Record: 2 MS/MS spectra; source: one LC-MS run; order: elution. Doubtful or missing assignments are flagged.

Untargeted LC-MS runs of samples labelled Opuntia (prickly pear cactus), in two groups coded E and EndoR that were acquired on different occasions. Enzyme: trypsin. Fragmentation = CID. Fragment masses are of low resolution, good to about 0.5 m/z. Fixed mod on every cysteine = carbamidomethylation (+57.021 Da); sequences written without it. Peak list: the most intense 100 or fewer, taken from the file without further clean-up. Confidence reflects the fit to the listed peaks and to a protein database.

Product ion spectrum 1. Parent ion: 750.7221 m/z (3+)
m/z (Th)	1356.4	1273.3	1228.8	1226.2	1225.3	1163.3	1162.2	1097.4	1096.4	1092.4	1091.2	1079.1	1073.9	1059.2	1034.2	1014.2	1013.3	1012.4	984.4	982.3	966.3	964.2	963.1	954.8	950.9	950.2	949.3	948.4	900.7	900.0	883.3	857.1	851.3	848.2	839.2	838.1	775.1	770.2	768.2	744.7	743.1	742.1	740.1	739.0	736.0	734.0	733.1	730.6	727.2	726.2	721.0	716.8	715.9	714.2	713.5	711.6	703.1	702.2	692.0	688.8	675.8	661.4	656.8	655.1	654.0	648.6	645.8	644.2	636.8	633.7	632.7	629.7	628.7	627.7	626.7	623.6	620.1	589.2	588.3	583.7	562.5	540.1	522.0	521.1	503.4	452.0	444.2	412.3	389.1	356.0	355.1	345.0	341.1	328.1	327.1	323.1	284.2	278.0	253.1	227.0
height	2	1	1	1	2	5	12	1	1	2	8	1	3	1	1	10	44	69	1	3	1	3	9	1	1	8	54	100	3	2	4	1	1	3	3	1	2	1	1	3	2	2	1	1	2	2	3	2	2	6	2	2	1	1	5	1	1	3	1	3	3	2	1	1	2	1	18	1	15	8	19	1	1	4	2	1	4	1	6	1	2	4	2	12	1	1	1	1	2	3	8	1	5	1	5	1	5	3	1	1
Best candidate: LIGAPPGYVGHEEGGQLTEAVR
Conf.: likely
Lower-ranked matches: none found
Neutral mass: 2249.144 Da
What each peak is: 284.2 (b3); 355.1 (b4); 356.0 (b4 13C); 588.3 (b7-H2O); 589.2 (b7-H2O 13C); 632.7 (y18^3+); 948.4 (y18^2+); 1012.4 (y20^2+)

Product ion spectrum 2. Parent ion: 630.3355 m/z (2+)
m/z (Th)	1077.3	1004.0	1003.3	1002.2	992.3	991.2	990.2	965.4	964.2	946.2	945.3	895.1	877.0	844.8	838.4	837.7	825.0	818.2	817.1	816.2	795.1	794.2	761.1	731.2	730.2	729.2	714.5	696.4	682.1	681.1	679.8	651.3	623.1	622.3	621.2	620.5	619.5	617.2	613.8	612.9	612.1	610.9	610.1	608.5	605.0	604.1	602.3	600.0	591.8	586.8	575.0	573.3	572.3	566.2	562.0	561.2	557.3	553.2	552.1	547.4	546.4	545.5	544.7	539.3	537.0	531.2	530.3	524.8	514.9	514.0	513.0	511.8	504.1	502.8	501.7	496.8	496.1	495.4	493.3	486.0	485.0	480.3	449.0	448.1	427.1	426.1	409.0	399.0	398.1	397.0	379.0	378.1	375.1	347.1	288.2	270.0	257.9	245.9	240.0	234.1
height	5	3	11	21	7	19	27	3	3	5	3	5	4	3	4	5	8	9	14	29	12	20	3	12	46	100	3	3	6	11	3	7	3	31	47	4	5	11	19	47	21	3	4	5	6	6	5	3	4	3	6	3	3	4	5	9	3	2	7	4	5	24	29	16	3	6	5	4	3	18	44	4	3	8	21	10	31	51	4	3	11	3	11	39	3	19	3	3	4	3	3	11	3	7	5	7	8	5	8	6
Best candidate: EQWSPALTISK
Conf.: probable
Lower-ranked matches: none found
Elemental formula: C57H90N14O18
Calculated monoisotopic mass: 1258.6558 Da
Cleavages seen: 5 of 10
Neutral mass: 1258.656 Da
What each peak is: 257.9 (b2); 426.1 (b3-H2O); 448.1 (y4); 449.0 (y4 13C); 501.7 (y9^2+); 513.0 (b4-H2O); 561.2 (y5); 621.2 (prec-H2O^2+); 681.1 (b6-H2O); 729.2 (y7); 730.2 (y7 13C); 794.2 (b7-H2O); 816.2 (y8); 817.1 (y8 13C); 1002.2 (y9); 1003.3 (y9 13C)